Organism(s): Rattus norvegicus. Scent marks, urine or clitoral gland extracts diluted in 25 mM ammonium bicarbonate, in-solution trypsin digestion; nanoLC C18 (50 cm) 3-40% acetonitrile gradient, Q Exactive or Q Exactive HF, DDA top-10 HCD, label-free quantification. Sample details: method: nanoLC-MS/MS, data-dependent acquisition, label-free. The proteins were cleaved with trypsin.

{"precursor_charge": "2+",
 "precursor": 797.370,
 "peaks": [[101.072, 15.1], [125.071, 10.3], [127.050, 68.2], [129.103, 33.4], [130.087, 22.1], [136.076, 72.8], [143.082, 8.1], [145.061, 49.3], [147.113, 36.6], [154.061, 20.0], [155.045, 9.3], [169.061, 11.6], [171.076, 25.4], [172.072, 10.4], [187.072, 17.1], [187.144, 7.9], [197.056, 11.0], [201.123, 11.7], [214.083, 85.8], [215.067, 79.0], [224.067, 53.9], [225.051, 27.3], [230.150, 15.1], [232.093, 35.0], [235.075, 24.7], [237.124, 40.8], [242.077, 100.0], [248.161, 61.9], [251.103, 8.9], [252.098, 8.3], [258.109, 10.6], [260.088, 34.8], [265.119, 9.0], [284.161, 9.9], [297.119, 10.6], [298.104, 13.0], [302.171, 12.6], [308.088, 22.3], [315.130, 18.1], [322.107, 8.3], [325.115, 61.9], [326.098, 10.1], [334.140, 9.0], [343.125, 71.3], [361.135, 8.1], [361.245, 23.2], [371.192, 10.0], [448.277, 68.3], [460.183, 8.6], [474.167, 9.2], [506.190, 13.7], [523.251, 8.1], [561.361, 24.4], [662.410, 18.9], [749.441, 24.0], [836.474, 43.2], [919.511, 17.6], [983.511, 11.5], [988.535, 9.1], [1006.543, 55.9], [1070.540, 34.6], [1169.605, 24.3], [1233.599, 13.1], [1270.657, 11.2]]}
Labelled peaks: 129.10 y1-H2O+, 130.09 y1-NH3+, 136.08 Imm-Y, 145.06 a1+, 147.11 y1+, 201.12 internal LS, 230.15 y2-H2O+, 232.09 a2+, 235.08 internal SM[Oxidation], 237.12 internal TY-CO, 242.08 b2-H2O+, 248.16 y2+, 251.10 internal YS, 260.09 b2+, 265.12 internal TY, 284.16 internal STL-H2O, 302.17 internal STL, 322.11 internal SM[Oxidation]S, 343.13 b3-H2O+, 361.14 b3+, 361.25 y3+, 448.28 y4+, 506.19 b4-H2O+, 561.36 y5+, 662.41 y6+, 749.44 y7+, 836.47 y8+, 919.51 y9-CH4SO+, 983.51 y9+, 1006.54 y10-CH4SO+, 1070.54 y10+, 1169.61 y11-CH4SO+, 1233.60 y11+, 1270.66 y12-CH4SO+
Sequence: [Carbamidomethyl]-DSTYSM[Oxidation]SSTLSLTK, moderate, 70% / D[Carbamidomethyl]STYSM[Oxidation]SSTLSLTK, very low, 5%
Too few site-determining ions to place the modification firmly.
Precursor neutral mass: 1592.725 Da